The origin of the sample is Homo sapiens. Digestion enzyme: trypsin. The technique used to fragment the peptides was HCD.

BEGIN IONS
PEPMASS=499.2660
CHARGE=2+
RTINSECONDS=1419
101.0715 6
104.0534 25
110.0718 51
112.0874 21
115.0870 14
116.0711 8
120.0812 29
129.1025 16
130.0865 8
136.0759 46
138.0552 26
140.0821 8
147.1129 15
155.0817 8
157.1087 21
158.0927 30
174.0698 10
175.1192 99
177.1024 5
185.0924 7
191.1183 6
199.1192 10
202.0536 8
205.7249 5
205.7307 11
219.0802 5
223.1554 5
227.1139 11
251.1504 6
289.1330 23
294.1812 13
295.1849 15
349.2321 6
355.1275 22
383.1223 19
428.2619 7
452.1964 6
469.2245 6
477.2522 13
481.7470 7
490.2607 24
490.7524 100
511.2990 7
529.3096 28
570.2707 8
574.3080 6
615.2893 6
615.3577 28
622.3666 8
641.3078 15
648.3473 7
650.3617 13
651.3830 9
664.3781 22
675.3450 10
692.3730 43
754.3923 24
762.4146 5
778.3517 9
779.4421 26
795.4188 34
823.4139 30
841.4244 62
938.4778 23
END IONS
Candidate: RSLATYMR [almost certain, 99%]
Modified residues: none; Calculated monoisotopic mass: 996.5175 Da; Share of listed intensity explained: 58%; Backbone bonds with an ion: 7 of 7; From protein: DNA replication complex GINS protein PSF1 (GINS1, Q14691); Species: Homo sapiens; Order not fixed by the main ion series: none
Assigned peaks:
m/z 175.1192: y(1)
m/z 469.2245: y(3)
m/z 570.2707: y(4)
m/z 641.3078: y(5)
m/z 754.3923: y(6)
m/z 841.4244: y(7)
m/z 428.2619: b(4)
m/z 529.3096: b(5)
m/z 692.3730: b(6)
m/z 823.4139: b(7)
m/z 157.1087: y(1)-H2O
m/z 158.0927: y(1)-NH3
m/z 289.1330: y(2)-NH3
m/z 452.1964: y(3)-NH3
m/z 227.1139: b(2)-NH3
m/z 511.2990: b(5)-H2O
m/z 675.3450: b(6)-NH3
m/z 664.3781: a(6)
m/z 795.4188: a(7)
m/z 490.2607: prec-H2O^2+
m/z 490.7524: prec-NH3^2+
m/z 104.0534: imm M
m/z 112.0874: imm R-NH3
m/z 136.0759: imm Y